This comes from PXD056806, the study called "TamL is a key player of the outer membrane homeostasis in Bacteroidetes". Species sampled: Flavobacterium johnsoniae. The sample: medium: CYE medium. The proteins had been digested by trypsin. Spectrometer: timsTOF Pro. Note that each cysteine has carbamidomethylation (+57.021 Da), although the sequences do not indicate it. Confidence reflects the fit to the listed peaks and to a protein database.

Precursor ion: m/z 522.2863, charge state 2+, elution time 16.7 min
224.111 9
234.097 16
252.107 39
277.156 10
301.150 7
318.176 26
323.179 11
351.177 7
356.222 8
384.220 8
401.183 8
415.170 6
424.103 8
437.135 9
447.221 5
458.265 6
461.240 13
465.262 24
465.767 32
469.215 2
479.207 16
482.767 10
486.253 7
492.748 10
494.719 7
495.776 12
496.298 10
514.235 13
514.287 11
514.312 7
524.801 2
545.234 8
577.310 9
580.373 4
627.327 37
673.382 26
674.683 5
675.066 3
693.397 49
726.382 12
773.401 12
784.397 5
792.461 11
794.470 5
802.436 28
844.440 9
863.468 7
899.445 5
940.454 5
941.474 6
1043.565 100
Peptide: GGHVYLVGNK
Estimated confidence: 99%
PTMs: none | Chemical formula: C47H74N14O13 | Precursor error: +2.0 ppm | Cleavages seen: 6 of 9 | From protein: GTPase Obg (obg, A5FMX0) | Protein positions: 45-54 | Taxon: Flavobacterium johnsoniae | Observed mass: 1042.558 Da | Residues whose order the peaks leave open: G8-K10
Annotated peaks:
224.11 → a3
234.10 → b3-H2O
252.11 → b3
301.15 → y3-NH3
318.18 → y3
323.18 → a4
351.18 → b4
384.22 → internal LVGN
465.26 → y8^2
514.24 → b5
627.33 → b6
693.40 → y6
726.38 → b7
792.46 → y7
1043.57 → p